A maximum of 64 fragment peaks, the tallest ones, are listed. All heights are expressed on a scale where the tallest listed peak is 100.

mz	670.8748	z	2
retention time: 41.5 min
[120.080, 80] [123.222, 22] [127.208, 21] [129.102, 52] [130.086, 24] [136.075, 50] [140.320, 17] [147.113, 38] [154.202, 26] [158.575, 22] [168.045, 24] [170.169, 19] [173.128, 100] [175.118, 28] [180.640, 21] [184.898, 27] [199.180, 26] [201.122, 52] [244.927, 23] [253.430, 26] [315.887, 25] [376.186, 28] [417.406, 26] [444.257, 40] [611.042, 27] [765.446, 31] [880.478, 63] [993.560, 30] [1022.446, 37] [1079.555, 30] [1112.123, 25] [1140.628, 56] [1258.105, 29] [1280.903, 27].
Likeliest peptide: SIFLDFKEITK
How sure: 0.99
Modified residues: none
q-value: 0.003
Protein match: Protoheme IX farnesyltransferase (ctaB, A5FJD0)
Organism: Flavobacterium johnsoniae
Order not shown by the fragments: S1-I2, F6-T10
Peak annotations: y1 (147.113); y6 (765.446); y7 (880.478); y8 (993.560); y9 (1140.628); b2 (201.122); y1-H2O (129.102); y1-NH3 (130.086); a2 (173.128); internal FLD (376.186); imm. F (120.080)

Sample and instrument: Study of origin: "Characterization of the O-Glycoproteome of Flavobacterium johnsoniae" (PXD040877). The material is from Flavobacterium johnsoniae UW101. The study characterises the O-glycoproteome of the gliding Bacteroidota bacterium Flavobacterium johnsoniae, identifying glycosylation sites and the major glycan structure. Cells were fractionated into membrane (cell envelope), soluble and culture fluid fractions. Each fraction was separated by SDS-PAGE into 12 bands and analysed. Sample conditions: strain: UW101; extract: SDS-PAGE gel bands, trypsin digest. Peptides were produced with trypsin as the protease. Recorded on Orbitrap Fusion Lumos.